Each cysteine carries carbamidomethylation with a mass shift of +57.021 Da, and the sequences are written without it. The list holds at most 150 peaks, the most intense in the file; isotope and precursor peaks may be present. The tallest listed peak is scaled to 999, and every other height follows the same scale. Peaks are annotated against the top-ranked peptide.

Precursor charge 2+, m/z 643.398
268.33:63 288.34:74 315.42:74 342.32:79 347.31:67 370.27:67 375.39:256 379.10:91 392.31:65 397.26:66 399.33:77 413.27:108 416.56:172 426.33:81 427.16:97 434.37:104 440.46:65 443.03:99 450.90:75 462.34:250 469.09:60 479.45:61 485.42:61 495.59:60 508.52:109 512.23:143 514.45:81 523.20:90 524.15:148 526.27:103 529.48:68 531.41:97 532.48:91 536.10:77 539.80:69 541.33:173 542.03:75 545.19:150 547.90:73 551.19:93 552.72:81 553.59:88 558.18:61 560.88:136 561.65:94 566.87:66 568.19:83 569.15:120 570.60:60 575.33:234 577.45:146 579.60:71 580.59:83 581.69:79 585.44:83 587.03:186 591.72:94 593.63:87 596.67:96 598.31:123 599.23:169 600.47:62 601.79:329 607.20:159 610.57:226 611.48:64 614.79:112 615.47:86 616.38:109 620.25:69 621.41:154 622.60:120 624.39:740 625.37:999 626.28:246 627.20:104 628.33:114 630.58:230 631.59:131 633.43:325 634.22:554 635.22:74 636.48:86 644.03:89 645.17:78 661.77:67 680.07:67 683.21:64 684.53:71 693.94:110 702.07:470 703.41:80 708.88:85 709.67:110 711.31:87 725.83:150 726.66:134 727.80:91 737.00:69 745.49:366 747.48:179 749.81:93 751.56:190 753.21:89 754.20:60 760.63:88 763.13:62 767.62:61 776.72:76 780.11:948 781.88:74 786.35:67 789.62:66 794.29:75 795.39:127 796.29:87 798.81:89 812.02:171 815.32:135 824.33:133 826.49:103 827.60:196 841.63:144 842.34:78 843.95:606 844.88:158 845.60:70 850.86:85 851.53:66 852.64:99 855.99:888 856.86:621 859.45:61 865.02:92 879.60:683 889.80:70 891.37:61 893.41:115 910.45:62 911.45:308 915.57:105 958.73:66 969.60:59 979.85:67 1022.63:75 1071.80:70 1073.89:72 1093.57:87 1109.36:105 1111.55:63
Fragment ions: y2 +IR (288.34), y3 +S (375.39), y4 +S (462.34), y5 +I (575.33), y7 +GI (745.49), y9 +AV (915.57), b6 (541.33), b7 +G (598.31), b10 +IIS (911.45), y8-H2O (826.49), precursor-H2O++ (634.22)
Putative peptide: VLASAVGIISSIR, probability 99%
Modified residues: none; Elemental formula: C57H104N16O17; Backbone bonds with an ion: 7 of 12; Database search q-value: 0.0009; Organism: Trypanosoma brucei; Precursor neutral mass: 1284.781 Da

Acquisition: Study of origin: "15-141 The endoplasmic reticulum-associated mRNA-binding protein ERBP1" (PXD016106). The analysed material came from Trypanosoma brucei. Conditions of this sample: material: bloodstream-form cells, affinity-purified protein complexes; extract: tandem affinity purification eluate. Peptides were produced with trypsin as the protease. MS instrument: LTQ Orbitrap | fragmentation: CID. Fragment m/z values are accurate only to about 0.5.